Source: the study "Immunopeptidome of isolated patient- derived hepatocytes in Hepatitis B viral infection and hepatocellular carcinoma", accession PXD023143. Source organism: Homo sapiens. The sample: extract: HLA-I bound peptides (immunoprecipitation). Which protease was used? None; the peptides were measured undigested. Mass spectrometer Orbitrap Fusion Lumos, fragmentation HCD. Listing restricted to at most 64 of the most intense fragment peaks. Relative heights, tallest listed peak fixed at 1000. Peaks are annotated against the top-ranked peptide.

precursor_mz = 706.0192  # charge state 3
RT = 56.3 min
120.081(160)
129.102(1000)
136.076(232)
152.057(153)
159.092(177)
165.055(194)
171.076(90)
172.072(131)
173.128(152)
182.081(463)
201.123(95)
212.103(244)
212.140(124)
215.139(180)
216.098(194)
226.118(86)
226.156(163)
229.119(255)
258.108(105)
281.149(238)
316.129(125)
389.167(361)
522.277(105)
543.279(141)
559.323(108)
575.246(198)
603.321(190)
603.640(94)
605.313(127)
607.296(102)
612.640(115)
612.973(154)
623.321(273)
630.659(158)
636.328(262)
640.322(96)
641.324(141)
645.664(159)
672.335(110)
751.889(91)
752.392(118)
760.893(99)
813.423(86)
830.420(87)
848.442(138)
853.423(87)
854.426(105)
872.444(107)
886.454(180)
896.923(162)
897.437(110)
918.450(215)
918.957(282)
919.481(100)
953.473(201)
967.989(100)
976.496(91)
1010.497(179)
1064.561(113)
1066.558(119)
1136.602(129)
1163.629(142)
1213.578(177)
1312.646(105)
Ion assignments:
F immonium 120.081
Y immonium 136.076
W immonium 159.092
y1 182.081
b2-CH4SO 212.140
y2 281.149
b4 522.277
b5-CH4SO 559.323
b5-H2O 605.313
b5 623.321
b14-H2O++ 751.889
b14-H2O++ 13C 752.392
b14++ 760.893
b16++ 918.450
b16++ 13C 918.957
b17++ 967.989
Proposed peptides:
#1 KM(ox)VFTPKDGSGVKEWEVY - probable, 90%
Mods: oxidation on M2
Explained intensity: 27%
Taxon: Homo sapiens
Measured neutral mass: 2115.036 Da
Order not shown by the fragments: K1-F4, P6-E14, W15-E16